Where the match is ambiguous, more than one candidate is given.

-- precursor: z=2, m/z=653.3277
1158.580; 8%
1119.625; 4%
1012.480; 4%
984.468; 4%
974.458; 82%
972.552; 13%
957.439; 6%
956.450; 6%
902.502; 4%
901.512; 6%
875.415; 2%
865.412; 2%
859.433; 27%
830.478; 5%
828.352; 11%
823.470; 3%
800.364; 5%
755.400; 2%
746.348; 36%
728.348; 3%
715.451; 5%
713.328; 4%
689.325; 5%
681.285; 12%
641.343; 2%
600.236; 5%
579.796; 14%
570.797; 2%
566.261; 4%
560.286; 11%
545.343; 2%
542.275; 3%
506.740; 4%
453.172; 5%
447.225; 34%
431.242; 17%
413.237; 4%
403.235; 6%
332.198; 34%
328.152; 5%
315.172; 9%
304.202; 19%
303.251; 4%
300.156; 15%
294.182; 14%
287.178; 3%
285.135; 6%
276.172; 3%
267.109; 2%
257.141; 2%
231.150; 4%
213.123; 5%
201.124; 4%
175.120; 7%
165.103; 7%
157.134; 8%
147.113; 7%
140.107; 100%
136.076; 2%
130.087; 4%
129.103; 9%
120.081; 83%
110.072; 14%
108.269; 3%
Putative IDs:
1. FK(prop)DLGEEHFK [probable]
PTMs: propionylation on K2
Molecular formula: C61H88N14O18
Monoisotopic mass: 1304.6401 Da
Intensity explained: 65%
Cleavages seen: 9 of 9
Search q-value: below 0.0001
Protein's organism: Bos taurus
Neutral mass: 1304.641 Da
Residues the ladder does not order: none
Assigned peaks:
imm F: 120.081
y8: 974.458
y6: 746.348
b3: 447.225
b2: 332.198
y7: 859.433
a2: 304.202
y3: 431.242
internal K(prop)D: 300.156
y9^2+: 579.796
y2: 294.182
imm H: 110.072
y4: 560.286
y1-H2O: 129.103
b2-NH3: 315.172
y9: 1158.580
y1: 147.113
y8-H2O: 956.450
internal HF: 285.135
y8-NH3: 957.439
y5: 689.325
internal GEEH: 453.172
b8: 1012.480
b8^2+: 506.740
y1-NH3: 130.087
y4-H2O: 542.275
y2-H2O: 276.172
internal HF-CO: 257.141
internal EH: 267.109
b7: 875.415

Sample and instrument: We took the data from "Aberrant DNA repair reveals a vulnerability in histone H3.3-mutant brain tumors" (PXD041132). Sample: Homo sapiens. Experimental condition: strain: U2OS; material: cells (histone gel bands from total extract). The protease used was trypsin. Recorded with HCD fragmentation (instrument: Q Exactive HF).